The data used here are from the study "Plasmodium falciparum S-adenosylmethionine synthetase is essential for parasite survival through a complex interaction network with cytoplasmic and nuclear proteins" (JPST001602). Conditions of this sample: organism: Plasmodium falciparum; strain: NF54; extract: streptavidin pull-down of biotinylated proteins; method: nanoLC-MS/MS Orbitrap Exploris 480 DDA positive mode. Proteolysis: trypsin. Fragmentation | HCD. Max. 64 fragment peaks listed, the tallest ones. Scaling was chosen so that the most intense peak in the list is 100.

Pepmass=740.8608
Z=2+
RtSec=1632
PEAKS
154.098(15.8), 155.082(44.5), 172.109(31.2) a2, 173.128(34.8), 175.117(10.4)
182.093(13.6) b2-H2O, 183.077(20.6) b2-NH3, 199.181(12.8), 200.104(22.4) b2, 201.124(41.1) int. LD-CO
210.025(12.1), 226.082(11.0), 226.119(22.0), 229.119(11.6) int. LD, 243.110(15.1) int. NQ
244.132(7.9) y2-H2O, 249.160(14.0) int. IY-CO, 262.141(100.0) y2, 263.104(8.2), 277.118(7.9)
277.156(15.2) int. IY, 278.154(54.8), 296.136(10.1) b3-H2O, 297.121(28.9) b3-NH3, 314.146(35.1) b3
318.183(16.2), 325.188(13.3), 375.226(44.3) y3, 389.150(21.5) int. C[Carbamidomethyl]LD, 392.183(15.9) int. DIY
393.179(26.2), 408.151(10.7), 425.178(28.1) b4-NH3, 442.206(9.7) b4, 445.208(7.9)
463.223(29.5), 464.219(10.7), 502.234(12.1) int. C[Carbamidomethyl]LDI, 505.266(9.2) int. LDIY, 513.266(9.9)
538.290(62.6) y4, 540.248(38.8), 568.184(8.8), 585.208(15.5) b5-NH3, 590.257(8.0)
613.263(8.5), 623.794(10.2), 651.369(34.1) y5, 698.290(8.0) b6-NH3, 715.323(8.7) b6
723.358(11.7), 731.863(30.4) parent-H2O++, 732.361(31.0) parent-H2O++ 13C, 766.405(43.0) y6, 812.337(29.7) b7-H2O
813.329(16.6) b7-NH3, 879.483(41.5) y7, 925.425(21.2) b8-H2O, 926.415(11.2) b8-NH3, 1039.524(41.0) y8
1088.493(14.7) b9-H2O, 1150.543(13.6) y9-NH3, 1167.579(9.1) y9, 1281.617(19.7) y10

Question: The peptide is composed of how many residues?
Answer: 12 residues in total.

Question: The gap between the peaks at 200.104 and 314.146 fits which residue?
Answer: Measured gap 114.042 versus residue mass 114.043: a match to asparagine (N).

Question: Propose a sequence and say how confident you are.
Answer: QANQC[Carbamidomethyl]LDIYIDK (confident)

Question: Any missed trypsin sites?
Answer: None present.

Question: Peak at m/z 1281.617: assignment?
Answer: The peak at m/z 1281.617 is the ion y10, which here means the last 10 residues (NQCLDIYIDK), charge 1+.

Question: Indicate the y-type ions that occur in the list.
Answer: y2, y3, y4, y5, y6, y7, y8, y9 and y10.

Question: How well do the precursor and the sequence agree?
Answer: The expected m/z is 740.8587, making the error +2.9 ppm.